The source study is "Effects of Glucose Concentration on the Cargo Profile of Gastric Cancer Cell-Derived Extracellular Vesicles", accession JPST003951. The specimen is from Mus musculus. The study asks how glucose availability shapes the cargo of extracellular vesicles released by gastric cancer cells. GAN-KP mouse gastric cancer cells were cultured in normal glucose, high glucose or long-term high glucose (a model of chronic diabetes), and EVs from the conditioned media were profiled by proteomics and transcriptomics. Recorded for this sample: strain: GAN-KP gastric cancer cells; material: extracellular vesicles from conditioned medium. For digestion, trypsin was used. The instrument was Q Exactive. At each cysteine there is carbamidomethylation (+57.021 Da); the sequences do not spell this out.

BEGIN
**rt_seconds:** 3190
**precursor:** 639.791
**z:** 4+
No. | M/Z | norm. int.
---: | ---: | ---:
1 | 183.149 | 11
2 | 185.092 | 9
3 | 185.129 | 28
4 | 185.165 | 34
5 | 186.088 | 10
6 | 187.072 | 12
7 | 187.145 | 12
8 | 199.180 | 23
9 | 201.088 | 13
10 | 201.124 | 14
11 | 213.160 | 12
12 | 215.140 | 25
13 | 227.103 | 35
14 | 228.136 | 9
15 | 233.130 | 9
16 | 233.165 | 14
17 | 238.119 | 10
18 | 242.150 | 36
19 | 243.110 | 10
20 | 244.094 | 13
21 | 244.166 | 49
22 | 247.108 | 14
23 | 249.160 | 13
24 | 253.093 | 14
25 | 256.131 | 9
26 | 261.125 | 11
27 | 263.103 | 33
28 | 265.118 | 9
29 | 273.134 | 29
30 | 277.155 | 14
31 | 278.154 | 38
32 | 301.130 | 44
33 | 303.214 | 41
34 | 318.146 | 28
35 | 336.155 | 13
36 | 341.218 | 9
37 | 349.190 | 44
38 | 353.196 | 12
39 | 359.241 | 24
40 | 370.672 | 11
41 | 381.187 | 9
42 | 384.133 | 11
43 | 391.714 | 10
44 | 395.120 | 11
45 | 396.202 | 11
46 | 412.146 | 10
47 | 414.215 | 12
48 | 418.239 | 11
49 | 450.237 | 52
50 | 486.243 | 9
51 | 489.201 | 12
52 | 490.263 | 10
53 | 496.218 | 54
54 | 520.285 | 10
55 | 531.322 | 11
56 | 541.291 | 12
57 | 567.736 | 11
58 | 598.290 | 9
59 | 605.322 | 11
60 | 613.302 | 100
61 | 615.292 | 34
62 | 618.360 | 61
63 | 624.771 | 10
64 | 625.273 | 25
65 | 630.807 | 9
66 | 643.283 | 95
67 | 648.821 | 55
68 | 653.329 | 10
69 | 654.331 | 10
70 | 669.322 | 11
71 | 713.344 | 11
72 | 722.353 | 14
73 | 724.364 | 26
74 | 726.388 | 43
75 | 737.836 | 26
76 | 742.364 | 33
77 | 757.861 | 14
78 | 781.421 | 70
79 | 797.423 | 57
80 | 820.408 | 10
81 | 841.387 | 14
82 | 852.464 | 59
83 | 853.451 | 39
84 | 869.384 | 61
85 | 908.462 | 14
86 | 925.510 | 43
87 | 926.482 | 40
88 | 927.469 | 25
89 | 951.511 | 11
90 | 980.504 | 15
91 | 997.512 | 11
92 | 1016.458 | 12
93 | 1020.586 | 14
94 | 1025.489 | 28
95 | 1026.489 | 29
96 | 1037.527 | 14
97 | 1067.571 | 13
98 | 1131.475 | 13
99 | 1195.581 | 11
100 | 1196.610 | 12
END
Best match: GSVHDFPEFDANQDAEALYTAMK - secure
Theoretical neutral mass: 2555.1275 Da
Intensity explained: 36%
Cleavages seen: 15 of 22
Precursor neutral mass: 2555.135 Da
Annotated peaks:
261.125 y(2)-17
278.154 y(2)
318.146 internal YTA-18
336.155 internal YTA
349.190 y(3)
353.196 a(4)
370.672 b(7)^2+
381.187 b(4)
450.237 y(4)
489.201 internal DFPE
496.218 b(5)
613.302 y(5)
615.292 a(6)
625.273 b(6)-18
643.283 b(6)
713.344 y(13)^2+
726.388 y(6)
797.423 y(7)
841.387 a(8)
869.384 b(8)
908.462 y(8)-18
926.482 y(8)
997.512 y(9)
1016.458 b(9)
1131.475 b(10)